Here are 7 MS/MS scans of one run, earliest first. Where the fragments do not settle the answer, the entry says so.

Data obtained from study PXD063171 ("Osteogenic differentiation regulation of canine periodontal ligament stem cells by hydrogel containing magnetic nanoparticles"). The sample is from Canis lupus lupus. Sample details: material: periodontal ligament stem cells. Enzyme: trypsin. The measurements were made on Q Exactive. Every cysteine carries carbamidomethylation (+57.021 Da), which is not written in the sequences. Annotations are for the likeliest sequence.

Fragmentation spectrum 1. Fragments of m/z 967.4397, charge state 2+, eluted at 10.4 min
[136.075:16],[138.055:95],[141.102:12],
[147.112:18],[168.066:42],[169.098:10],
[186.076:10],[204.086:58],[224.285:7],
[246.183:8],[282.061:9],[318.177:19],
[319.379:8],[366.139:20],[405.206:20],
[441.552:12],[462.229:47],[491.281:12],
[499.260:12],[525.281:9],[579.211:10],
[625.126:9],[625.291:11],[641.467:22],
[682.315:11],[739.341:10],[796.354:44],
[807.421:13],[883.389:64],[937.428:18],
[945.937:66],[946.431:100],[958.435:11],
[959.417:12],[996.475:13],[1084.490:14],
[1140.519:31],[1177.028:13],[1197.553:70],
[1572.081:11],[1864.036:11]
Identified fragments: nothing assigned
Match: no confident match

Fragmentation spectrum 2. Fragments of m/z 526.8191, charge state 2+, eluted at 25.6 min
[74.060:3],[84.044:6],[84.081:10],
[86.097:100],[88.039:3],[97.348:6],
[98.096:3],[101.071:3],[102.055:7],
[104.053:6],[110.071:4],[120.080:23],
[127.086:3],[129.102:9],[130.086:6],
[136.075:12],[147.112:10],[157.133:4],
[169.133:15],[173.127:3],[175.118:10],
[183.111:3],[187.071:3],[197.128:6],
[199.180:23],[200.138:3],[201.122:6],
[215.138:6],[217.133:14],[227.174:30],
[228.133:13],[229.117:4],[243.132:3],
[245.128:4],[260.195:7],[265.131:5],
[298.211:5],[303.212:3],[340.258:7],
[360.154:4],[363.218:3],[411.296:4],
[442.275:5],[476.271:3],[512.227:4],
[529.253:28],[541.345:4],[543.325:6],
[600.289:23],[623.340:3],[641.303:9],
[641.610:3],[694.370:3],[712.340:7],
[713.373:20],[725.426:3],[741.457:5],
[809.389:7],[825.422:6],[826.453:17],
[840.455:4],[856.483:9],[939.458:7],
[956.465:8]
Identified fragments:
* 175.118 = y1
* 529.253 = y4
* 265.131 = y4 2+
* 600.289 = y5
* 713.373 = y6
* 826.453 = y7
* 227.174 = b2
* 340.258 = b3
* 512.227 = y4-NH3
* 199.180 = a2
* 298.211 = internal LLA
* 411.296 = internal LLLA
* 86.097 = immonium L/I
Match: LLLLAPPCR
P(correct): 0.85
Also possible: none of these, 0.15

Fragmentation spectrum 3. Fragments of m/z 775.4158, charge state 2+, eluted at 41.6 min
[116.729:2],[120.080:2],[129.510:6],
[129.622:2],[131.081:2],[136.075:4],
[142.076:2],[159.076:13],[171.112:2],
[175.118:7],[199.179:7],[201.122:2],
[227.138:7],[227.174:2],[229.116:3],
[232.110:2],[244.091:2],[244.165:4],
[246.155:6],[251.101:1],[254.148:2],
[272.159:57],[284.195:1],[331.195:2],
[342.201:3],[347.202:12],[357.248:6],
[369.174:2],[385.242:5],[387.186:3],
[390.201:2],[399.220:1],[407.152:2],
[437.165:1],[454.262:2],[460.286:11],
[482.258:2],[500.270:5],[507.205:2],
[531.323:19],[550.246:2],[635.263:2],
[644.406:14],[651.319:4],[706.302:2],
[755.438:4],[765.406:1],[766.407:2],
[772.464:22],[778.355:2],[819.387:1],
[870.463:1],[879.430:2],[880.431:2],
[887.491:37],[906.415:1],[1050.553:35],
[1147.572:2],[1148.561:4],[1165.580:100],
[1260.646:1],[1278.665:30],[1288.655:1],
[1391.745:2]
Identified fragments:
* 175.118 = y1
* 246.155 = y2
* 347.202 = y3
* 460.286 = y4
* 531.323 = y5
* 644.406 = y6
* 772.464 = y7
* 887.491 = y8
* 1050.553 = y9
* 1165.580 = y10
* 1278.665 = y11
* 1391.745 = y12
* 159.076 = b2
* 272.159 = b3
* 385.242 = b4
* 500.270 = b5
* 778.355 = b7
* 906.415 = b8
* 755.438 = y7-NH3
* 870.463 = y8-NH3
* 1147.572 = y10-H2O
* 1148.561 = y10-NH3
* 1260.646 = y11-H2O
* 254.148 = b3-H2O
* 482.258 = b5-H2O
* 131.081 = a2
* 244.165 = a3
* 357.248 = a4
* 766.407 = parent-H2O 2+
* 171.112 = internal GL
* 199.179 = internal LI-CO
* 201.122 = internal ID-CO
* 227.174 = internal LI
* 229.116 = internal ID
* 244.091 = internal DQ
* 284.195 = internal GLI
* 342.201 = internal LID
* 399.220 = internal GLID
* 407.152 = internal YDQ
* 507.205 = internal IDYD
* 136.075 = immonium Y
Match: TGLIDYDQLALTAR
P(correct): 0.99
Also possible: none in contention

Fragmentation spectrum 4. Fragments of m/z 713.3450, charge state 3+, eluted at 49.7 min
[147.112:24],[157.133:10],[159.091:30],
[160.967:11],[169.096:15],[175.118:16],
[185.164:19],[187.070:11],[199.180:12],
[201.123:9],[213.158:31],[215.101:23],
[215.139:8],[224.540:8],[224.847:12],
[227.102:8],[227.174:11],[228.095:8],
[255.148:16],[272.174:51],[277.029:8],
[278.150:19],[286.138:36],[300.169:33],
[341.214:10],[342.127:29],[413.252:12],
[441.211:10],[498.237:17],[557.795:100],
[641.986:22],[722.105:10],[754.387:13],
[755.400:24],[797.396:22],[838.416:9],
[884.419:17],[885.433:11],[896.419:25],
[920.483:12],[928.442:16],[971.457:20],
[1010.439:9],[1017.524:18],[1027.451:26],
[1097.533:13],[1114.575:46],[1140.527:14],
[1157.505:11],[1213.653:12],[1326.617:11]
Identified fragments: nothing assigned
Match: none found

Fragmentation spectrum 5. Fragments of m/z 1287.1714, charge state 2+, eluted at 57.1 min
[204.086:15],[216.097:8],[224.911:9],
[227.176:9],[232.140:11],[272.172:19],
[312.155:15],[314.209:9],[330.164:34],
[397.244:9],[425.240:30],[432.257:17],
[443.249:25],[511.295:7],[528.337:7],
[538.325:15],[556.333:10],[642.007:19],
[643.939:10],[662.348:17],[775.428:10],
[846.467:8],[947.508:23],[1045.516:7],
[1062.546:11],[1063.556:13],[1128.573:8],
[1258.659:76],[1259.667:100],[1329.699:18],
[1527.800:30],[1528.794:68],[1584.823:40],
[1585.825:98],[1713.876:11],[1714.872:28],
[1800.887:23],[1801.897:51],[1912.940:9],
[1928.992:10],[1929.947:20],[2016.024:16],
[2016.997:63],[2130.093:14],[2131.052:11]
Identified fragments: nothing assigned
Match: none found

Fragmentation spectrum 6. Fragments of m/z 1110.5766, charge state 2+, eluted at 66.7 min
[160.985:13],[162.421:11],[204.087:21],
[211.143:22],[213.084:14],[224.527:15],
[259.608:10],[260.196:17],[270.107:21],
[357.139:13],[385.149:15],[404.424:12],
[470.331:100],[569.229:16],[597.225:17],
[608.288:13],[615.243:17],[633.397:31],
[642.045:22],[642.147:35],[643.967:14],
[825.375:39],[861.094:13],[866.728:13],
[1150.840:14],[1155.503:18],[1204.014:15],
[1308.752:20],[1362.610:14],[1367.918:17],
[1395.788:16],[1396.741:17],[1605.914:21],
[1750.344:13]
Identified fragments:
* 260.196 = y2
* 470.331 = y4
* 633.397 = y5
* 1308.752 = y12
* 1395.788 = y13
* 1605.914 = y15
* 615.243 = b6
* 825.375 = b8
* 385.149 = b4-H2O
* 597.225 = b6-H2O
* 211.143 = internal PL
* 270.107 = internal GPD
* 357.139 = internal SGPD
Match: [Gln->pyro-Glu]-QFSGPDPLSSTSSSLLYPLIK
P(correct): 0.90
Also possible: none in contention

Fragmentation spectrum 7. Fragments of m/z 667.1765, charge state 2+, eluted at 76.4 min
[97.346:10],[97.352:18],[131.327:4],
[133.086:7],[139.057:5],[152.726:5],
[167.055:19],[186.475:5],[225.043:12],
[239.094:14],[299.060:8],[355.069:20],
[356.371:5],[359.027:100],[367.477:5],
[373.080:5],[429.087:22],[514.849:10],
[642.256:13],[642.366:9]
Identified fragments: nothing assigned
Match: none found